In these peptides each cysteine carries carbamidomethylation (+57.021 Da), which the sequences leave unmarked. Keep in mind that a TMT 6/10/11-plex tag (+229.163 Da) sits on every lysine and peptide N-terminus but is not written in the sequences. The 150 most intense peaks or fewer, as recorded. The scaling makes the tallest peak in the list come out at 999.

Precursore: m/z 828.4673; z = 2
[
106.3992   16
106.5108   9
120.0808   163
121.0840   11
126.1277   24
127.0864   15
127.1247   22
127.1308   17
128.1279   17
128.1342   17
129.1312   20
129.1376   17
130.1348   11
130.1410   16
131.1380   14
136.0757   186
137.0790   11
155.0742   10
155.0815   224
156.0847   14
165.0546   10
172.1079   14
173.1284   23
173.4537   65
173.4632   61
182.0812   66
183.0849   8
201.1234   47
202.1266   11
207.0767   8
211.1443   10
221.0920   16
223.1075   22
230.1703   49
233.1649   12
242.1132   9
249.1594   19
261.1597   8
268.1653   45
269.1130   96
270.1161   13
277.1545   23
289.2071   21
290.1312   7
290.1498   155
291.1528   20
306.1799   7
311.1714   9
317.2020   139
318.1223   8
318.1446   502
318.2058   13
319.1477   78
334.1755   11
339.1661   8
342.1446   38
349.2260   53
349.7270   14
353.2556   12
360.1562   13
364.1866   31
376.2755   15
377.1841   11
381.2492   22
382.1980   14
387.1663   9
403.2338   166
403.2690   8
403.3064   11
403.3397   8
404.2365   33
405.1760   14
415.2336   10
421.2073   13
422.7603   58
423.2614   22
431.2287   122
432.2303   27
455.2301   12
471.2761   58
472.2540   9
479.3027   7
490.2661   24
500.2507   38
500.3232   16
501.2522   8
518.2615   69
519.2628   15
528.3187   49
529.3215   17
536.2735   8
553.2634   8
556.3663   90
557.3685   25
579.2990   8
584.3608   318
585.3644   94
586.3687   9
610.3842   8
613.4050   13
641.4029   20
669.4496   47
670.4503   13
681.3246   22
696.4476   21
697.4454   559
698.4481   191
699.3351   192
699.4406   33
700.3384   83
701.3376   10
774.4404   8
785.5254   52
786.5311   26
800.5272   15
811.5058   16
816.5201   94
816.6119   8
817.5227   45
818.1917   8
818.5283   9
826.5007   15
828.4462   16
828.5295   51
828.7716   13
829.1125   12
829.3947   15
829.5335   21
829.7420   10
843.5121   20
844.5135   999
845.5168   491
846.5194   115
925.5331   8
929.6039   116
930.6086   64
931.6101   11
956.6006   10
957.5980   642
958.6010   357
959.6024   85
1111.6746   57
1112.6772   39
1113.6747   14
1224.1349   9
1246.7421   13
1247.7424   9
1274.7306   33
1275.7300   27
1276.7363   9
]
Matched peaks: 120.0808: immonium F | 121.0840: immonium F iso1 | 126.1277: tag reporter | 127.0864: internal-PG-CO | 127.1247: tag reporter | 127.1308: tag reporter | 128.1279: tag reporter | 128.1342: tag reporter | 129.1312: tag reporter | 129.1376: tag reporter | 130.1348: tag reporter | 130.1410: tag reporter | 131.1380: tag reporter | 136.0757: immonium Y | 137.0790: immonium Y iso1 | 155.0815: internal-PG | 156.0847: internal-PG iso1 | 173.1284: internal-LS-CO | 182.0812: y1 | 183.0849: y1 iso1 | 201.1234: internal-LS | 202.1266: internal-LS iso1 | 211.1443: internal-IP | 221.0920: internal-GY | 230.1703: tag ion | 233.1649: internal-IF-CO | 249.1594: internal-YL-CO | 261.1597: internal-IF | 268.1653: internal-PGI | 269.1130: y2 | 270.1161: y2 iso1 | 277.1545: internal-YL | 289.2071: a1 | 317.2020: b1 | 318.1446: internal-PGY | 318.2058: b1 iso1 | 319.1477: internal-PGY iso1 | 334.1755: internal-GYL | 364.1866: y3-H2O | 381.2492: internal-PGII | 382.1980: y3 | 415.2336: internal-FIPG | 421.2073: internal-GYLS | 431.2287: internal-IPGY | 432.2303: internal-IPGY iso1 | 471.2761: b3 | 518.2615: internal-PGYLS | 519.2628: internal-PGYLS iso1 | 528.3187: internal-PGIIF | 529.3215: internal-PGIIF iso1 | 556.3663: a4 | 557.3685: a4 iso1 | 584.3608: b4 | 585.3644: b4 iso1 | 586.3687: b4 iso2 | 641.4029: internal-PGIIFI | 669.4496: a5 | 670.4503: a5 iso1 | 681.3246: y6-H2O | 697.4454: b5 | 698.4481: b5 iso1 | 699.3351: y6 | 700.3384: y6 iso1 | 701.3376: y6 iso2 | 816.5201: a6 | 817.5227: a6 iso1 | 818.5283: a6 iso2 | 826.5007: b6-H2O | 844.5135: b6 | 845.5168: b6 iso1 | 846.5194: b6 iso2 | 929.6039: a7 | 930.6086: a7 iso1 | 931.6101: a7 iso2 | 957.5980: b7 | 958.6010: b7 iso1 | 959.6024: b7 iso2 | 1111.6746: b9 | 1112.6772: b9 iso1 | 1113.6747: b9 iso2 | 1246.7421: a10 | 1247.7424: a10 iso1 | 1274.7306: b10 | 1275.7300: b10 iso1 | 1276.7363: b10 iso2
First choice: SPGIIFIPGYLSY
Est. probability: 0.99
Modifications: only the fixed ones
Elemental formula: C79[13C]4H123N14[15N]O20
Monoisotopic mass: 1654.9173 Da
Protein's organism: Homo sapiens
Observed mass: 1654.920 Da
Termini: one end was not made by the enzyme

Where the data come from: Source organism: Homo sapiens. Experimental condition: material: sperm from semen; clinical group: normal. Digest: trypsin. Acquired on Orbitrap Fusion with HCD.